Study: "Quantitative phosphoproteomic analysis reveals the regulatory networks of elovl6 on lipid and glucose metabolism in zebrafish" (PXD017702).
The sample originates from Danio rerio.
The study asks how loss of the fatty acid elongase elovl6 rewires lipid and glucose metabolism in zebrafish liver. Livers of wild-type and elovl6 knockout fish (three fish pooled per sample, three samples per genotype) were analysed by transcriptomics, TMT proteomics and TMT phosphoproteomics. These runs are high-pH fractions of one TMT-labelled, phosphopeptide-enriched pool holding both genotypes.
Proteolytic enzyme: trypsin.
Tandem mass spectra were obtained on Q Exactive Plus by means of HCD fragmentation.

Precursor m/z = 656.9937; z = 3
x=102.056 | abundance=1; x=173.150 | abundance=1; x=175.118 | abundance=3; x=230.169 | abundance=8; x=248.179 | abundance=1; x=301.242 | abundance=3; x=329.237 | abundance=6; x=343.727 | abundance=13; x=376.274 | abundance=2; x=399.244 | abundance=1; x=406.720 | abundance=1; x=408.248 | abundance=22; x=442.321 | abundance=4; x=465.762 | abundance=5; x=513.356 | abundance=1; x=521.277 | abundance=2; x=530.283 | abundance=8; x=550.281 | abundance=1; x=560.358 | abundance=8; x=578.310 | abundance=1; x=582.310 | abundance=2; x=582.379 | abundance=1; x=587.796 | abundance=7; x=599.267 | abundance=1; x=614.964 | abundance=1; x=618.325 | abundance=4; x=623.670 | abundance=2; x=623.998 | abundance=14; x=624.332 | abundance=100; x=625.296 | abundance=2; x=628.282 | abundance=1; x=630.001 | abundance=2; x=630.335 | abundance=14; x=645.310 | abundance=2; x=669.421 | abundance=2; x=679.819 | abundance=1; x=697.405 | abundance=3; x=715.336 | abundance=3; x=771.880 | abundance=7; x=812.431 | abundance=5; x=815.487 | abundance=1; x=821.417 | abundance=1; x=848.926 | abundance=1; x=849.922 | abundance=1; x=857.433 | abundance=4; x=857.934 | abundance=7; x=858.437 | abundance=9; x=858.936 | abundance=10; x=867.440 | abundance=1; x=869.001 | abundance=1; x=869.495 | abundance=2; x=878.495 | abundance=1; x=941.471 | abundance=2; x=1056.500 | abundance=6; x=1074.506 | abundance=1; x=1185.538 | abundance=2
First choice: [+229.1629]-VLAS[+79.9663]DDEDEGPK[+229.1629]R
ID confidence: 0.99
PTMs: a TMT 6/10/11-plex tag on the N-terminus, phosphorylation on S4 and a TMT 6/10/11-plex tag on K12
Molecular formula: C74[13C]8H136N19[15N]2O32P
Calculated mass: 1967.9607 Da
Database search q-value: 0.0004
Source protein: Protein IWS1 homolog isoform X1 (iws1, A0A8M1RRH3)
Species: Danio rerio
Observed mass: 1967.959 Da
Residues whose order the peaks leave open: G10-K12
Peak labels: 624.332 = p-H3PO4³⁺ | 408.248 = y5²⁺ | 343.727 = y4²⁺ | 530.283 = y7²⁺ | 230.169 = whole tag | 587.796 = y8²⁺ | 771.880 = y12-H3PO4²⁺ | 1056.500 = b8-H3PO4 | 329.237 = b1 | 812.431 = b6-H3PO4 | 465.762 = y6²⁺ | 442.321 = b2 | 697.405 = b5-H3PO4 | 715.336 = y11-H3PO4²⁺ | 301.242 = a1 | 175.118 = y1 | 521.277 = y7-H2O²⁺ | 645.310 = y9²⁺ | 941.471 = b7-H3PO4 | 1185.538 = b9-H3PO4 | 669.421 = y4-NH3 | 399.244 = y5-H2O²⁺ | 513.356 = b3 | 679.819 = y10-H3PO4²⁺ | 102.056 = E immonium | 815.487 = y5 | 582.379 = b4-H3PO4